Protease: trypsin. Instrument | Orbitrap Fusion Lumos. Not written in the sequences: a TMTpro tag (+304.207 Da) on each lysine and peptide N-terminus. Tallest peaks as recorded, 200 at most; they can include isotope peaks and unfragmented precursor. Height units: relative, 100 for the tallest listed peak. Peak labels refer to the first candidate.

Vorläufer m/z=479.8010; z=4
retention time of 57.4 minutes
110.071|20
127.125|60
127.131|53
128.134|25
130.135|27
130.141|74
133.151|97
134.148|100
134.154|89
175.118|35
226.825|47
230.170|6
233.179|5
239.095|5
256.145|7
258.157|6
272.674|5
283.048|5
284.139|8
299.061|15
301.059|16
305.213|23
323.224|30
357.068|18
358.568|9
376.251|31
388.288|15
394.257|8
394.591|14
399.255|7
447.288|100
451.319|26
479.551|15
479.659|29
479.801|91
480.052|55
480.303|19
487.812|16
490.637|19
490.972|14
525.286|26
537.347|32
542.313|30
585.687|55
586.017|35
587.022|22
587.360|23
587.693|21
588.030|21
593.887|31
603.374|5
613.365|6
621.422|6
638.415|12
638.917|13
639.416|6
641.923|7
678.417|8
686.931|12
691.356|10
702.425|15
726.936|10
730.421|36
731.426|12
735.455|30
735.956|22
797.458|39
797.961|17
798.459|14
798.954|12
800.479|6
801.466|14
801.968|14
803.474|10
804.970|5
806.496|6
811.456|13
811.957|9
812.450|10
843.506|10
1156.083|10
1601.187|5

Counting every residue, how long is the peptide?
Length: 11 residues.

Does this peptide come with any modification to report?
No reportable modification.

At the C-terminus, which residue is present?
R, arginine.

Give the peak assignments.
175.118,y1
542.313,y4
487.812,y5^2
537.347,y6^2
358.568,y6^3
593.887,y7^2
686.931,y8^2
735.455,y9^2
490.637,y9^3
376.251,b1
447.288,b2
730.421,b4
843.506,b5
525.286,y4-17
678.417,y8-17^2
726.936,y9-17^2
702.425,a4
479.801,parent^4
256.145,int(PW-28)
284.139,int(PW)
305.213,whole tag
127.125,tag reporter
127.131,tag reporter
128.134,tag reporter
130.135,tag reporter
130.141,tag reporter
133.151,tag reporter
134.148,tag reporter
134.154,tag reporter
480.052,parent^4 M+1
480.303,parent^4 M+2
490.972,y9^3 M+1
731.426,b4 M+1
735.956,y9^2 M+1

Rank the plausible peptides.
AAPWLVKPNRR
Conf.: confident

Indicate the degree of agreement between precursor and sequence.
Against the calculated m/z of 479.8014, the error is -0.8 ppm.

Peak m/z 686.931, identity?
The signal at m/z 686.931 is annotated y8^2: the last 8 residues (WLVKPNRR), charge 2+.